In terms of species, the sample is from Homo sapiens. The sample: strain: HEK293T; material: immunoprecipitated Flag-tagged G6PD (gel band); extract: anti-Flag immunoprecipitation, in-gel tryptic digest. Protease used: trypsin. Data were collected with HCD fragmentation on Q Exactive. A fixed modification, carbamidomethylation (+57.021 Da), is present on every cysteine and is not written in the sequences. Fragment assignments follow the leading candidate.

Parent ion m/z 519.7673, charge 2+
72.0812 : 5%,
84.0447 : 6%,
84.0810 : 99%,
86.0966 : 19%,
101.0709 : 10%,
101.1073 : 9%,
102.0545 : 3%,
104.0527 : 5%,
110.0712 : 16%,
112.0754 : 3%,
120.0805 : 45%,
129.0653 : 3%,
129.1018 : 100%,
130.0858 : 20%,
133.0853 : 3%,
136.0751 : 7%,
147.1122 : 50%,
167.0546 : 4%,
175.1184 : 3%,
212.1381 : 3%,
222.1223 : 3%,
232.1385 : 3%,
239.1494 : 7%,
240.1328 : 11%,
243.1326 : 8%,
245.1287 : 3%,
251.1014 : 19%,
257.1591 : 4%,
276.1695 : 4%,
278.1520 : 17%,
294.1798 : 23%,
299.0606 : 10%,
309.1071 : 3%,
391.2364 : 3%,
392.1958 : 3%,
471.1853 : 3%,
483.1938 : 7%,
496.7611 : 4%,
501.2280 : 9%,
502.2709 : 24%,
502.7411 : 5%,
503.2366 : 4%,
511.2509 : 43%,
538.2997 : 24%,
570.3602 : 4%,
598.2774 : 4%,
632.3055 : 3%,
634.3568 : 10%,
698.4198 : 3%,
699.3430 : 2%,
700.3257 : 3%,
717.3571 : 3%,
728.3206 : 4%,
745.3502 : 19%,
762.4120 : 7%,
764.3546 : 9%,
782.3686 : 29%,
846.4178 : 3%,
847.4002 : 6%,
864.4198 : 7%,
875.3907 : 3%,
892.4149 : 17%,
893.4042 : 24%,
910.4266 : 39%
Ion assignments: imm E-H2O at 84.0447; imm K-NH3 at 84.0810; imm Q at 101.0709; a1 at 101.1073; imm E at 102.0545; imm F at 120.0805; y1-H2O at 129.1018; y1-NH3 at 130.0858; y1 at 147.1122; b2-H2O at 239.1494; b2-NH3 at 240.1328; internal PF at 245.1287; b2 at 257.1591; y2-H2O at 276.1695; y2 at 294.1798; internal PFF at 392.1958; b4 at 501.2280; parent-NH3^2 at 511.2509; y4 at 538.2997; b5 at 598.2774; a6 at 717.3571; b6-NH3 at 728.3206; b6 at 745.3502; y6-H2O at 764.3546; y6 at 782.3686; a7 at 864.4198; b7-NH3 at 875.3907; b7 at 892.4149; y7-NH3 at 893.4042; y7 at 910.4266
Sequences that fit:
#1 KQS(+27.99)EPFFK - very likely, 90%
Formula: C49H71N11O14
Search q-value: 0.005
Protein match: Glucose-6-phosphate 1-dehydrogenase (G6PD, P11413)
Residues: 82-89
Species: Homo sapiens
Observed mass: 1037.520 Da
Stretches of unproven order: S3-E4